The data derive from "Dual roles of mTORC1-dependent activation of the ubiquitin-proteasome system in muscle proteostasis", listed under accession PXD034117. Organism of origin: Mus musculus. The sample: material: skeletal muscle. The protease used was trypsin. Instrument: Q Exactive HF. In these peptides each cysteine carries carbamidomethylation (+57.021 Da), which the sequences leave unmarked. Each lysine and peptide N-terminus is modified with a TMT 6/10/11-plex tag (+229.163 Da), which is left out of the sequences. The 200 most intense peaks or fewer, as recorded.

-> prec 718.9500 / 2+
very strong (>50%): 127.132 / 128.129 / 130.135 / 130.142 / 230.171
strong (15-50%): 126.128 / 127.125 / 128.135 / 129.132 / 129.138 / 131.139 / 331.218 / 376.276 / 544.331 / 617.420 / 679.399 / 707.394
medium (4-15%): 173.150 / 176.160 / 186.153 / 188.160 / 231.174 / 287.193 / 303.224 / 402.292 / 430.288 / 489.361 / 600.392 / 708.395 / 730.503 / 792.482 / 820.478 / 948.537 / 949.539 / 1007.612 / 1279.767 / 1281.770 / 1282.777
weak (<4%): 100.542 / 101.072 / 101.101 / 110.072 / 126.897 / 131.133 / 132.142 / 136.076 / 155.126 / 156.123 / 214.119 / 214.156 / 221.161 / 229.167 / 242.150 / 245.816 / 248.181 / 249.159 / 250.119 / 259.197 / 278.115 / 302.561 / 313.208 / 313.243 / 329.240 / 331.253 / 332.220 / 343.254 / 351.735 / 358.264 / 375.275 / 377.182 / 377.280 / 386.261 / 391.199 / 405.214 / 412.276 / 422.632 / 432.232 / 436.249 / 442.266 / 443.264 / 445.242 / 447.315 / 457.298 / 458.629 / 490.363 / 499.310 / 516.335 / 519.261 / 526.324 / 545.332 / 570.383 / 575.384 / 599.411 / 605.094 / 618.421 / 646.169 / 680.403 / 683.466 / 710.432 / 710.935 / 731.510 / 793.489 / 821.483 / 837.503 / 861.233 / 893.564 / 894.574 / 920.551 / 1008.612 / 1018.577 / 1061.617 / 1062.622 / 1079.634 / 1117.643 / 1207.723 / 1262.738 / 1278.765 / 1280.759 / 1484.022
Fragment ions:
* 376.276 = y1
* 489.361 = y2
* 617.420 = y3
* 730.503 = y4
* 893.564 = y5
* 1007.612 = y6
* 331.218 = b1
* 430.288 = b2
* 544.331 = b3
* 707.394 = b4
* 820.478 = b5
* 948.537 = b6
* 1061.617 = b7
* 358.264 = y1-18
* 599.411 = y3-18
* 600.392 = y3-17
* 412.276 = b2-18
* 526.324 = b3-18
* 303.224 = a1
* 402.292 = a2
* 516.335 = a3
* 679.399 = a4
* 792.482 = a5
* 710.432 = precursor-17^2+
* 214.119 = VN internal
* 214.156 = IQ-28 internal
* 242.150 = IQ internal
* 250.119 = NY-28 internal
* 278.115 = NY internal
* 377.182 = VNY internal
* 391.199 = NYI internal
* 405.214 = YIQ internal
* 519.261 = NYIQ internal
* 101.072 = immonium Q
* 136.076 = immonium Y
* 230.171 = intact tag
* 126.128 = reporter
* 127.125 = reporter
* 127.132 = reporter
* 128.129 = reporter
* 128.135 = reporter
* 129.132 = reporter
* 129.138 = reporter
* 130.135 = reporter
* 130.142 = reporter
* 131.133 = reporter
* 131.139 = reporter
* 132.142 = reporter isotope
* 231.174 = intact tag isotope
* 332.220 = b1 isotope
* 377.280 = y1 isotope
* 490.363 = y2 isotope
* 545.332 = b3 isotope
* 618.421 = y3 isotope
* 680.403 = a4 isotope
* 708.395 = b4 isotope
* 710.935 = precursor-17^2+ isotope
* 731.510 = y4 isotope
* 793.489 = a5 isotope
* 821.483 = b5 isotope
* 894.574 = y5 isotope
* 949.539 = b6 isotope
* 1008.612 = y6 isotope
* 1062.622 = b7 isotope
Sequence: TVNYIQLK
Confidence: 0.99
Modifications: only the fixed ones
Elemental formula: C61[13C]8H115N13[15N]2O17
Mass error: +3.5 ppm
Backbone bonds with an ion: 7 of 7
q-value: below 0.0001